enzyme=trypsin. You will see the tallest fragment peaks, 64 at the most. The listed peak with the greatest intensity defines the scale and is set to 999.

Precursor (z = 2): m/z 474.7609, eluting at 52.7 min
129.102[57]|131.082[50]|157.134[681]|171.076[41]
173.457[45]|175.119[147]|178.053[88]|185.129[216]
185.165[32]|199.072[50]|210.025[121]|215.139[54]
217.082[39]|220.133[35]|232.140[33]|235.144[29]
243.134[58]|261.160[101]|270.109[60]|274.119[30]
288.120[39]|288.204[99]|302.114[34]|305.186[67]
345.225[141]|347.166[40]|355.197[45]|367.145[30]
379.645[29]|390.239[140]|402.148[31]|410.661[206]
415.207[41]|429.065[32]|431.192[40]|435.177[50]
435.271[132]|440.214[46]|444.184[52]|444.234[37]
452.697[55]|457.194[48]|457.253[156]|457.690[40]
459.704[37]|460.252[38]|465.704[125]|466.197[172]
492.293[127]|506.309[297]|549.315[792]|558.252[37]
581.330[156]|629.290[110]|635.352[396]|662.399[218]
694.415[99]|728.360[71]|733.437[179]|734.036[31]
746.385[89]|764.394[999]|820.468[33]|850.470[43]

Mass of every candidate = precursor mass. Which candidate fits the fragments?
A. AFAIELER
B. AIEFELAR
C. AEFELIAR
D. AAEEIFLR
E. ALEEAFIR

Choose E, ALEEAFIR. The number of matched b and y ions is 1 for A, 4 for B, 1 for C, 3 for D and 7 for E.

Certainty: 99%
Fragment ions: 175.119 (y1) | 288.204 (y2) | 435.271 (y3) | 506.309 (y4) | 635.352 (y5) | 764.394 (y6) | 185.129 (b2) | 746.385 (y6-18) | 157.134 (a2)
Likely interfering peptide: ESALGFAVR, 2+, precursor 475.26. Ions: 217.082 (b2) | 288.120 (b3) | 345.225 (y3) | 492.293 (y4) | 549.315 (y5) | 662.399 (y6) | 733.437 (y7) | 820.468 (y8)